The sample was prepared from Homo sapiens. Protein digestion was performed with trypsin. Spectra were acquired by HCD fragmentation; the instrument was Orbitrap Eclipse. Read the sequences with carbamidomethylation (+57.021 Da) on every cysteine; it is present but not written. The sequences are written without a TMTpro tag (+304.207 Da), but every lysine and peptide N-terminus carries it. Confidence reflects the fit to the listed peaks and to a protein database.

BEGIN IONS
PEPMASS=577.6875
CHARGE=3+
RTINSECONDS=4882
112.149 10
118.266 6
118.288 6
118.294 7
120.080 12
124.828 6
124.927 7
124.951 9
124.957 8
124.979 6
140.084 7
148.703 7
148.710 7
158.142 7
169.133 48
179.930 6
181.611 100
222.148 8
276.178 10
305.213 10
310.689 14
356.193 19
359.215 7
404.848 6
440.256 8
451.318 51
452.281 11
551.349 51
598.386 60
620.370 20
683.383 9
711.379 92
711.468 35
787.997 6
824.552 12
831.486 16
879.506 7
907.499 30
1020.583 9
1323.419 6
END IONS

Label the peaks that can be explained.
451.318 y1 +K; 598.386 y2 +F; 711.468 y3 +L; 824.552 y4 +I; 452.281 b1 +F; 551.349 b2 +V; 711.379 b3 +C; 907.499 b5 +PV; 1020.583 b6 +I; 683.383 a3; 879.506 a5; 120.080 imm F; 305.213 whole tag

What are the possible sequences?
FVCPVILFK - confident, 99%

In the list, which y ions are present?
y1, y2, y3 and y4.

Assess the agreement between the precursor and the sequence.
The computed m/z is 577.6889; the error is therefore -2.5 ppm.